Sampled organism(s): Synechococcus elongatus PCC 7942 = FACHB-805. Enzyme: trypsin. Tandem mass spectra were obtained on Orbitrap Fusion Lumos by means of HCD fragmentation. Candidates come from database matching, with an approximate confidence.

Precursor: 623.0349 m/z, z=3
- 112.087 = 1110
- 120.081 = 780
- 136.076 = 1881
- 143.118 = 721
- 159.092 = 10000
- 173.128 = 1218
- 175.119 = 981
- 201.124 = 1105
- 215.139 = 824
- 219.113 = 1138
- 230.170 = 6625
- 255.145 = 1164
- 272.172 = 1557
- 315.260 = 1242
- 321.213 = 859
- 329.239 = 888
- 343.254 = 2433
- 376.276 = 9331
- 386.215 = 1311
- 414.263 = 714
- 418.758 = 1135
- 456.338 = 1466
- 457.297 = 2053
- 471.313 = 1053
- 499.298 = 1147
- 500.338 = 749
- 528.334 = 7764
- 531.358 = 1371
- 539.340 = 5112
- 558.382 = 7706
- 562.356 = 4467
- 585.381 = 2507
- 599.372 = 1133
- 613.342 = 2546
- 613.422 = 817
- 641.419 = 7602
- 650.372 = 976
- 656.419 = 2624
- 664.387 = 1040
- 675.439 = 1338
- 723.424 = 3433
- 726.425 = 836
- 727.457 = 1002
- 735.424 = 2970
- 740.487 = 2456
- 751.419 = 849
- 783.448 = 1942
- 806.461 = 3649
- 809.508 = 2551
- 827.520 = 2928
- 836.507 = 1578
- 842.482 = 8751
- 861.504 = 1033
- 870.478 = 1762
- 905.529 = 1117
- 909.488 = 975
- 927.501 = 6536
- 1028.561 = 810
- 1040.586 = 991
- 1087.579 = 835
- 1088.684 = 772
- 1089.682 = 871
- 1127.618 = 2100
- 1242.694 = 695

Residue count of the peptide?
16 amino acid residues.

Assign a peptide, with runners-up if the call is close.
(+229.16)-VQALVSLGSGLNLNPR 99%

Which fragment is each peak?
- 112.09: imm R-NH3
- 175.12: y1
- 230.17: tag ion
- 255.15: y2-NH3
- 272.17: y2
- 329.24: b1
- 386.22: y3
- 457.30: b2
- 499.30: y4
- 500.34: a3
- 528.33: b3
- 613.34: y5
- 613.42: a4
- 641.42: b4
- 726.43: y6
- 740.49: b5
- 783.45: y7
- 809.51: b6-H2O
- 827.52: b6
- 870.48: y8
- 909.49: y9-H2O
- 927.50: y9
- 1040.59: y10
- 1127.62: y11

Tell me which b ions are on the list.
b1, b2, b3, b4, b5 and b6.

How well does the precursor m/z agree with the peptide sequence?
theoretical_mz=623.0369; error=-3.3 ppm.

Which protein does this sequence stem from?
SLH domain-containing protein (sek0027, Q8GMR4), residues 136 to 151.

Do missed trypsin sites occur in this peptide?
It has none.